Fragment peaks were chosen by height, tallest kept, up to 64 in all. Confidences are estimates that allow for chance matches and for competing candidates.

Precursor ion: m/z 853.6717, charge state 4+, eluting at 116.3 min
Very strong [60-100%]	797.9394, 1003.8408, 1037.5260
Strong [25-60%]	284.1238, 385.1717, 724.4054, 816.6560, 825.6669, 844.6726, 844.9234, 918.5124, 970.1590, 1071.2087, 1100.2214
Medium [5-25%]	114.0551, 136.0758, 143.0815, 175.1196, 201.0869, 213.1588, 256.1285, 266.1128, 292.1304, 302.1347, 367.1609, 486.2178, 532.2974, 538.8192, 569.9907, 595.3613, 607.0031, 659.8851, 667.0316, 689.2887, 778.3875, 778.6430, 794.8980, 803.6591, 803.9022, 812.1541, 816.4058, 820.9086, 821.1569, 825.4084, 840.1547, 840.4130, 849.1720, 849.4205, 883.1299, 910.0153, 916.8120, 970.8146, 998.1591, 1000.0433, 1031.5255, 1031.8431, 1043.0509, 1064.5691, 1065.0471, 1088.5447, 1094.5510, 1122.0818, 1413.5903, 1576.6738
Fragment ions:
114.0551: b1
136.0758: imm(Y)
175.1196: y1
201.0869: b2
284.1238: b3-H2O
292.1304: int(YQ)
302.1347: b3
385.1717: b4-H2O
486.2178: b5-H2O
532.2974: y14 3+
538.8192: y10 2+
569.9907: y15 3+
595.3613: y11 2+
659.8851: y12 2+
667.0316: y17 3+
724.4054: y13 2+
778.3875: y26 4+
778.6430: y26 4+ M+1
797.9394: y14 2+
803.6591: y27 4+
825.4084: y28 4+
825.6669: y28 4+ M+1
849.1720: p-H2O 4+
849.4205: p-NH3 4+
883.1299: y22 3+
916.8120: y23 3+
918.5124: y16 2+
970.1590: y24 3+
1000.0433: y17 2+
1003.8408: y25 3+
1037.5260: y26 3+
1064.5691: y18 2+
1071.2087: y27 3+
1100.2214: y28 3+
1122.0818: y19 2+
1413.5903: b12
1576.6738: b13
Candidate sequences: {"[Acetyl]-ASTTTC[Carbamidomethyl]TRFTDEYQLFEELGKGAFSVVRR": "99%"}
Molecular formula: C149H231N41O49S
Theoretical neutral mass: 3410.6565 Da
Explained intensity: 72%
Protein match: Calcium/calmodulin-dependent protein kinase type II subunit delta (CAMK2D, Q13557)
Residues: 2-30
Protein's organism: Homo sapiens
Observed mass: 3410.658 Da

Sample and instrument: In terms of species, the sample is from Homo sapiens. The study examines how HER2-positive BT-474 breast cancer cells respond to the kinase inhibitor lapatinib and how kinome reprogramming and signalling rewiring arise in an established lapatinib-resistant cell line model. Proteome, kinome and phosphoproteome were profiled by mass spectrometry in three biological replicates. The sample: material: cultured breast cancer cells. For digestion, trypsin was used. MS/MS fragmentation: HCD.